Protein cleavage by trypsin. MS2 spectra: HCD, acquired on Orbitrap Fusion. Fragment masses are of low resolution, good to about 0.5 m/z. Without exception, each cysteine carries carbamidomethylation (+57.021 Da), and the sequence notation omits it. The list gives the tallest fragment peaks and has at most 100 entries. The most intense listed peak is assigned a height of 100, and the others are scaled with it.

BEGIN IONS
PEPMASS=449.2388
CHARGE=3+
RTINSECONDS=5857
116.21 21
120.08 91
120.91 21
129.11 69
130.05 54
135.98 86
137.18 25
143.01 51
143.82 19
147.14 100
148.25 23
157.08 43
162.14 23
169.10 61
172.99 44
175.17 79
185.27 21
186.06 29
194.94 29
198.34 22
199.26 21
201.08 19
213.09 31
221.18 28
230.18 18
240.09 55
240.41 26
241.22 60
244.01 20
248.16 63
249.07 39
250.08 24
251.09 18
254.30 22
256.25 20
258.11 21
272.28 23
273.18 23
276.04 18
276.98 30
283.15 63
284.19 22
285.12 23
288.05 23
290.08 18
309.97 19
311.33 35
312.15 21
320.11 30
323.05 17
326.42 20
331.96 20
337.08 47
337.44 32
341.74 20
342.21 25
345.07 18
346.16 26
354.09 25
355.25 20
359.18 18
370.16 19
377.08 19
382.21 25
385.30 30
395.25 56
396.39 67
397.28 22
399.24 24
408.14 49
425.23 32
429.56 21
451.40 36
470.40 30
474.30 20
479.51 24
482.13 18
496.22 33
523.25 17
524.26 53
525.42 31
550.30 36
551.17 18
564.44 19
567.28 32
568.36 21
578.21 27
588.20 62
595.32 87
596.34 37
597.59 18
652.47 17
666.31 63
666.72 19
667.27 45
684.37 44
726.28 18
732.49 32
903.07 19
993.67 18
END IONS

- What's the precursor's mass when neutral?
  That works out to 1344.695 Da: (m/z − 1.00728) × 3.

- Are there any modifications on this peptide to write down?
  Negative.

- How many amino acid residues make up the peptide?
  Residues: 14.

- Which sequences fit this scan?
  AANPAAALAAEFTK
Posterior probability: 98%
Could also be: n/a

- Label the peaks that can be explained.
  y1 147.14
immonium F 120.08
y5 595.32
y1-H2O 129.11
y6 666.31
y2 248.16
y3 395.25
y4 524.26
b2 143.01
y5 isotope 596.34
b6 496.22
b7 567.28
b5 425.23
b4 354.09
y2-H2O 230.18

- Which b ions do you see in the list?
  b2, b4, b5, b6 and b7.

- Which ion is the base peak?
  m/z 147.14 = y1; the last residue (K), charge 1+.

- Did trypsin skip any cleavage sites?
  Missed cleavages: none.

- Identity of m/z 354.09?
  m/z 354.09: b4, the first 4 residues (AANP), charge 1+.